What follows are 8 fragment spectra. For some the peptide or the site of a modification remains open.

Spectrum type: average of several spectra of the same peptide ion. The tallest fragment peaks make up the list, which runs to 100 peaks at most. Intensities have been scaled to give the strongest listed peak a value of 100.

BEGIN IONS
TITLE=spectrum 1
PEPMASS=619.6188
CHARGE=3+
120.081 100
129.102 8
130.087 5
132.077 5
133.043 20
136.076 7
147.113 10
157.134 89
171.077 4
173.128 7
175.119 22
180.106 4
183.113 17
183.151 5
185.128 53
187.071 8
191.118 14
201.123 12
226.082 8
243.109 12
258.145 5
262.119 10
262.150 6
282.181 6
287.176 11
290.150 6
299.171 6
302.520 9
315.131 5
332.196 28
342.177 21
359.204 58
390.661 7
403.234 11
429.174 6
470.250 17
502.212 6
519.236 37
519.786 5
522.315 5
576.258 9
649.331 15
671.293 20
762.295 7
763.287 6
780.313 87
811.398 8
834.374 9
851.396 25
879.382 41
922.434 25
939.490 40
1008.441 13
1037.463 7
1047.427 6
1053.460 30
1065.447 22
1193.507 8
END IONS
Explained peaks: y1+ = 175.119, y2+ = 262.150, y3+ = 359.204, y3++ = 180.106, y4+ = 519.236, y6+ = 780.313, y6++ = 390.661, y7+ = 879.382, y9+ = 1065.447, y10+ = 1193.507, b2+ = 185.128, b3+ = 332.196, b4+ = 403.234, y3-NH3+ = 342.177, y4-NH3+ = 502.212, y6-NH3+ = 763.287, y9-H2O+ = 1047.427, a2+ = 157.134, int GE = 187.071, int NQ = 243.109, int FN = 262.119, int QGE = 315.131, int NQGE = 429.174, F immonium = 120.081, C(cam) immonium = 133.043
Suggested sequence: ALFAFNQGEVC(+57.02)TC(+57.02)PSR
Est. probability: 99%
Mods: carbamidomethylation on C11 and carbamidomethylation on C13; Taxon: Escherichia coli

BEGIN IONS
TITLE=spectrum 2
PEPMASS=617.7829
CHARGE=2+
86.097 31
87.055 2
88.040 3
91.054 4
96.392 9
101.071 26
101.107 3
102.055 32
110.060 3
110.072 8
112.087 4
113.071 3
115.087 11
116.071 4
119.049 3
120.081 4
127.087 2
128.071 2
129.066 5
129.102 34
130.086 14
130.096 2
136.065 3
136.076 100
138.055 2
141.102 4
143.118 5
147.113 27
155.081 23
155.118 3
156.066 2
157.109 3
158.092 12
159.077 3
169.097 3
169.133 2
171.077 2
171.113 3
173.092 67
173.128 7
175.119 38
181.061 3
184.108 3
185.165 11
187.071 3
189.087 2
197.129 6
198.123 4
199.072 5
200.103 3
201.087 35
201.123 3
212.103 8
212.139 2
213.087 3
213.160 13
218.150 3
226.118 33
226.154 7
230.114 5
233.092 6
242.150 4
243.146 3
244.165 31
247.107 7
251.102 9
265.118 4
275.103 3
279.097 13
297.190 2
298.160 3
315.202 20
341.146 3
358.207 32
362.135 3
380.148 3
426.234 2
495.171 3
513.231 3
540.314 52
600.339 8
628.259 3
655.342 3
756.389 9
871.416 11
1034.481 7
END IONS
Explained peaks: y1+ = 147.113, y2+ = 244.165, y3+ = 315.202, y5+ = 540.314, y6+ = 655.342, y7+ = 756.389, y8+ = 871.416, y9+ = 1034.481, b2+ = 201.087, y1-H2O+ = 129.102, y1-NH3+ = 130.086, y2-H2O+ = 226.154, y3-H2O+ = 297.190, y4-NH3+ = 426.234, a2+ = 173.092, int AP-CO = 141.102, int AP = 169.097, int PQ-CO = 198.123, int QA = 200.103, int DP = 213.087, int PQ = 226.118, int YD-CO = 251.102, int YD = 279.097, int DPQ = 341.146, int YDT-H2O = 362.135, int YDT = 380.148, int YDTD = 495.171, D immonium = 88.040, Q immonium = 101.071, K immonium = 101.107, E immonium = 102.055, Y immonium = 136.076
Suggested sequence: AEYDTDPQAPK
Est. probability: 99%
Mods: none

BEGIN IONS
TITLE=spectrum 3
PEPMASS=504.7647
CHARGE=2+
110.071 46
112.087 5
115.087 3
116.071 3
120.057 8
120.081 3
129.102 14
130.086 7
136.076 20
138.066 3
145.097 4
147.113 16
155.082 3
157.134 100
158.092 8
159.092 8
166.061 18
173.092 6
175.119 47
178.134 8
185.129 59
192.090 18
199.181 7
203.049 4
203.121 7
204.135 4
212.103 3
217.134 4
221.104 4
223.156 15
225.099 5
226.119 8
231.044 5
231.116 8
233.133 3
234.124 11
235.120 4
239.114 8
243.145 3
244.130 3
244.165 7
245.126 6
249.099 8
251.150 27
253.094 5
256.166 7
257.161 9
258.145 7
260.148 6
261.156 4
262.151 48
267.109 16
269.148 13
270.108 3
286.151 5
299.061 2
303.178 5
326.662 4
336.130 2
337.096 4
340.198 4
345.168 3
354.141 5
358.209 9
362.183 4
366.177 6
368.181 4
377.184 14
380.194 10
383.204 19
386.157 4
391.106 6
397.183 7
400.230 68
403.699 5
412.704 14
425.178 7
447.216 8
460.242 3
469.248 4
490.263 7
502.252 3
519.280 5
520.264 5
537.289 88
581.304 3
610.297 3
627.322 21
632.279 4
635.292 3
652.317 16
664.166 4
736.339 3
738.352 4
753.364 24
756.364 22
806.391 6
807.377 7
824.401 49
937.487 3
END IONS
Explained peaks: y1+ = 175.119, y2+ = 303.178, y3+ = 400.230, y4+ = 537.289, y4++ = 269.148, y5+ = 652.317, y5++ = 326.662, y6+ = 753.364, y6++ = 377.184, y7+ = 824.401, y7++ = 412.704, y8+ = 937.487, y8++ = 469.248, b2+ = 185.129, b3+ = 256.166, y1-NH3+ = 158.092, y2-NH3+ = 286.151, y3-NH3+ = 383.204, y4-H2O+ = 519.280, y4-NH3+ = 520.264, y5-NH3+ = 635.292, y6-NH3+ = 736.339, y6-H2O++ = 368.181, y7-H2O+ = 806.391, y7-NH3+ = 807.377, y7-H2O++ = 403.699, y8-H2O++ = 460.242, a2+ = 157.134, int AT-CO = 145.097, int AT-H2O = 155.082, int AT = 173.092, int DH-CO = 225.099, int PQ = 226.119, int HP = 235.120, int DH = 253.094, int TDH-H2O = 336.130, int TDH = 354.141, int ATDH = 425.178, H immonium = 110.071, R-NH3 immonium = 112.087
Suggested sequence: ALATDHPQR
Est. probability: 99%
Mods: none; Taxon: Escherichia coli

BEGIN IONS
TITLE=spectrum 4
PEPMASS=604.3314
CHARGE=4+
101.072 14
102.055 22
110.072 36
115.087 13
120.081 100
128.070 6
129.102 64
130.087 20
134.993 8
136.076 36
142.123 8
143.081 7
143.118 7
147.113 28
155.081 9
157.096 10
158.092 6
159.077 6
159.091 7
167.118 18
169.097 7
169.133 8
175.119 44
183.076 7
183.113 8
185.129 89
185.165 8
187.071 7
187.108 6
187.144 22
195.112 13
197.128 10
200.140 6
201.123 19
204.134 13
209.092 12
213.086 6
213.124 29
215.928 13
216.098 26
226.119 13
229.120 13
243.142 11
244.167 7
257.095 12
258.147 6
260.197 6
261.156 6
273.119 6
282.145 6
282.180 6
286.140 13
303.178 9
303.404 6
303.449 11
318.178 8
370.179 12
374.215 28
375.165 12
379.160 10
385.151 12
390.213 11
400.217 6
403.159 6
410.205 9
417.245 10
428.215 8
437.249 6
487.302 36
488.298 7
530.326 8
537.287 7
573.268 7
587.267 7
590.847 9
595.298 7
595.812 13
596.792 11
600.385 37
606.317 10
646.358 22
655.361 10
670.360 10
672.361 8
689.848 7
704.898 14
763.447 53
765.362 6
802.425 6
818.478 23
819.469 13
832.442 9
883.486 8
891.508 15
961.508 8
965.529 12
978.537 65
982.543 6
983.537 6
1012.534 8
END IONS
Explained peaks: y1+ = 175.119, y6+ = 670.360, y9+ = 982.543, b2+ = 185.129, b7+ = 818.478, y1-NH3+ = 158.092, b2-H2O+ = 167.118, b10-H2O++ = 537.287, Q immonium = 101.072, E immonium = 102.055, H immonium = 110.072, Y immonium = 136.076, b7+ isotope = 819.469, y9+ isotope = 983.537
Suggested sequence: AIYQKLTGN(+0.98)TLEVAQLHSTLGR
Est. probability: 60%
Alternative assignments: anything else [40%]

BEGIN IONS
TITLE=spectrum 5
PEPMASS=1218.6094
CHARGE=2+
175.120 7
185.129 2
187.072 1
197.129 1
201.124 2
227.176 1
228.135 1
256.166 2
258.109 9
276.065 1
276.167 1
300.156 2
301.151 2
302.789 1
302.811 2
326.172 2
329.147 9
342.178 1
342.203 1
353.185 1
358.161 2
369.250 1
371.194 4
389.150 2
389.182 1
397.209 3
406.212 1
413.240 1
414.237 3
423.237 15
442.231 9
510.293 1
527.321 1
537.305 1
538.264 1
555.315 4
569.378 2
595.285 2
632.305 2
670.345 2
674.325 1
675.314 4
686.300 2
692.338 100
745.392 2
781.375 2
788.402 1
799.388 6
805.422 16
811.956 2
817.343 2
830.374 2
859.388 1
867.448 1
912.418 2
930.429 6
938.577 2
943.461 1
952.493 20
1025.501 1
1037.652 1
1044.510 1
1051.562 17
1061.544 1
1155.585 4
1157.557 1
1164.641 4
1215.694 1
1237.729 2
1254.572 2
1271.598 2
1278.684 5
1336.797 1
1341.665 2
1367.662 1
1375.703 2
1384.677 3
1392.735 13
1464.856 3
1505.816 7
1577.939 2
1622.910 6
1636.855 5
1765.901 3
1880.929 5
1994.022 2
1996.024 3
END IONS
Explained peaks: y1+ = 175.120, y2+ = 276.167, y3+ = 423.237, y4+ = 538.264, y5+ = 595.285, y6+ = 692.338, y7+ = 805.422, y8+ = 952.493, y9+ = 1051.562, y10+ = 1164.641, y11+ = 1278.684, b2+ = 187.072, b3+ = 258.109, b4+ = 329.147, b5+ = 442.231, b6+ = 555.315, b7+ = 670.345, b8+ = 799.388, b9+ = 930.429, y3-NH3+ = 406.212, y6-H2O+ = 674.325, y6-NH3+ = 675.314, y7-NH3+ = 788.402, y12-H2O+ = 1375.703, y13-NH3++ = 745.392, b6-H2O+ = 537.305, b8-H2O+ = 781.375, b9-H2O+ = 912.418, b10-H2O+ = 1025.501, b12-H2O+ = 1254.572, b13-H2O+ = 1367.662, a4+ = 301.151, a5+ = 414.237, a6+ = 527.321, int AL = 185.129, int LL = 227.176, int NI = 228.135, int AAL = 256.166, int LLD = 342.203, int LDE = 358.161, int AALL = 369.250, int DAAL = 371.194, int ALLD = 413.240
Suggested sequence: ADAALLDEMIN(+0.98)NIVFIPGDFTR
Est. probability: 80%
Alternative assignments: ADAALLDEMINN(+0.98)IVFIPGDFTR [20%]
These differ only in where the modification sits.

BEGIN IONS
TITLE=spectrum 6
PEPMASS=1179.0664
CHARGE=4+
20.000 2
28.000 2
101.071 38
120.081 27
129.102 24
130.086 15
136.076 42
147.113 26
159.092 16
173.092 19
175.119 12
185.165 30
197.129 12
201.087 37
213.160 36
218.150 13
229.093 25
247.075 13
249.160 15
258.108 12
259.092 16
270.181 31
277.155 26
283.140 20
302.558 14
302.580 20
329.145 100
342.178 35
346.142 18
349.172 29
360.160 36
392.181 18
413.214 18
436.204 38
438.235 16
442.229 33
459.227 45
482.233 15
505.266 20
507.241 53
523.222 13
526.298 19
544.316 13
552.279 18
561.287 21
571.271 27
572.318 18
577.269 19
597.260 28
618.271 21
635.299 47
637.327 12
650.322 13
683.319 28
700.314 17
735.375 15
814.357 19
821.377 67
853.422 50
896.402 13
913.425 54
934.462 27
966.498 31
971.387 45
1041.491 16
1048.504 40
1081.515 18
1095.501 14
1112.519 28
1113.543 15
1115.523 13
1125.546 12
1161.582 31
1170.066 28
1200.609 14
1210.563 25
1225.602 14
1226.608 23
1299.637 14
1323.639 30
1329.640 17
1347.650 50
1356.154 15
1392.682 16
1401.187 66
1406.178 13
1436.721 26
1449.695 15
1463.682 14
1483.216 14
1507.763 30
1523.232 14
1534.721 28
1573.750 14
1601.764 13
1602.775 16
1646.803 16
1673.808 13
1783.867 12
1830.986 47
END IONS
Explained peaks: y1+ = 147.113, y3+ = 349.172, y4+ = 436.204, y5+ = 507.241, y6+ = 635.299, y7+ = 821.377, y8+ = 934.462, y9+ = 1048.504, y10+ = 1161.582, y12+ = 1347.650, y15+ = 1646.803, y16+ = 1783.867, y21++ = 1170.066, y22++ = 1226.608, y25++ = 1406.178, y26++ = 1449.695, y27++ = 1523.232, y28++ = 1573.750, y30+++ = 1125.546, b2+ = 201.087, b3+ = 329.145, b4+ = 442.229, b5+ = 571.271, b6+ = 700.314, b7+ = 814.357, b8+ = 913.425, b9+ = 1041.491, b10+ = 1112.519, b11+ = 1225.602, y1-H2O+ = 129.102, y1-NH3+ = 130.086, y6-NH3+ = 618.271, y8-NH3++ = 459.227, y12-H2O+ = 1329.640, b8-NH3+ = 896.402, b10-NH3+ = 1095.501, a2+ = 173.092, int EQ = 258.108, int EE = 259.092, int NVQ = 342.178, int NVQA = 413.214, Q immonium = 101.071, F immonium = 120.081, W immonium = 159.092
Suggested sequence: AEQLEENVQALNN(+0.98)LTFSTEELAQIDQHIADGELNLWQASSDK
Est. probability: 50%
Alternative assignments: AEQLEENVQALN(+0.98)NLTFSTEELAQIDQHIADGELNLWQASSDK [45%]
These differ only in where the modification sits.

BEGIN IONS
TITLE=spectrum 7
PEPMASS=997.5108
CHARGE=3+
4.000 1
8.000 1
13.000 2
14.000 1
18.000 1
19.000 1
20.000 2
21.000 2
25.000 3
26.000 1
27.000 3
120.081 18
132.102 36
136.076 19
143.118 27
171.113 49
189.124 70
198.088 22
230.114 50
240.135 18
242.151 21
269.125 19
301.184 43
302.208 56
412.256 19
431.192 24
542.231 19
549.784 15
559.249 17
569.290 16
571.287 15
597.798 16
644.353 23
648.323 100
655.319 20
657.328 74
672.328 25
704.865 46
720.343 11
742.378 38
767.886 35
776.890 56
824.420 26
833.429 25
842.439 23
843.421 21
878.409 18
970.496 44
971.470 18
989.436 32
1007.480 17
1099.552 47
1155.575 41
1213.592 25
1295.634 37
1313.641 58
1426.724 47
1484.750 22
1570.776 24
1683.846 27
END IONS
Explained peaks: y1+ = 132.102, y2+ = 189.124, y3+ = 302.208, b10+ = 970.496, b12++ = 549.784, b13+ = 1155.575, b15+ = 1313.641, b15++ = 657.328, b16+ = 1426.724, b17++ = 742.378, b18+ = 1570.776, b19++ = 842.439, y2-H2O+ = 171.113, y4-H2O+ = 412.256, y8-NH3+ = 843.421, b3-H2O+ = 198.088, b4-H2O+ = 269.125, b9-NH3+ = 824.420, b13-H2O++ = 569.290, b14-H2O++ = 597.798, b15-H2O+ = 1295.634, b15-H2O++ = 648.323, b16-H2O++ = 704.865, b18-H2O++ = 776.890, b19-H2O++ = 833.429, int TQ = 230.114, int QL = 242.151, int TNNT = 431.192, F immonium = 120.081
Suggested sequence: AGSATVRPTEGAGGTLGSLGGFSVTNNTQLGL
Est. probability: 90%
Mods: none; Taxon: Escherichia coli

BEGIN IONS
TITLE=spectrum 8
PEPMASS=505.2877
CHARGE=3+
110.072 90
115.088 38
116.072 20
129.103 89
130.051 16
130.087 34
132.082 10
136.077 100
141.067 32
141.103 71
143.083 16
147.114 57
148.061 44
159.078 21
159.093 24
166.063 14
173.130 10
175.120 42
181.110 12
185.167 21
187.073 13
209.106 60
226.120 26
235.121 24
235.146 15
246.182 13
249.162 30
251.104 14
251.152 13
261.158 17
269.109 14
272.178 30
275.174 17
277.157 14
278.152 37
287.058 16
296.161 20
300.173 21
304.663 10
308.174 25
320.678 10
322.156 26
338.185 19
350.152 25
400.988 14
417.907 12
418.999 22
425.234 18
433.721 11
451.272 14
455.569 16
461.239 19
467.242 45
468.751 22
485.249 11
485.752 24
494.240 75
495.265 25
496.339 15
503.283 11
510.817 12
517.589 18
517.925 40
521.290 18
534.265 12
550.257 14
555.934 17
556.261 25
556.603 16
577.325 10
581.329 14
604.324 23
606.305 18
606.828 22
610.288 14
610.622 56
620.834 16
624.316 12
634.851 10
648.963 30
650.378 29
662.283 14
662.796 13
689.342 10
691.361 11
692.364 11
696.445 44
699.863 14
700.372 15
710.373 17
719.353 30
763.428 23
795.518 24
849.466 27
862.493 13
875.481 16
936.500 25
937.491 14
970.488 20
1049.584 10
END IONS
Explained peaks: y1+ = 147.114, y2+ = 246.182, y6+ = 696.445, y7+ = 795.518, y9++ = 510.817, b2+ = 209.106, b3+ = 308.174, b5+ = 494.240, b7+ = 719.353, b12++ = 634.851, y1-H2O+ = 129.103, y1-NH3+ = 130.087, a2+ = 181.110, a7+ = 691.361, int TVH = 338.185, int TVHI = 451.272, H immonium = 110.072
Suggested sequence: AHVGEPQVTVHIVK
Est. probability: 99%
Mods: none; Taxon: Escherichia coli

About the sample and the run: Sample from Escherichia coli. Peptides were fragmented with HCD.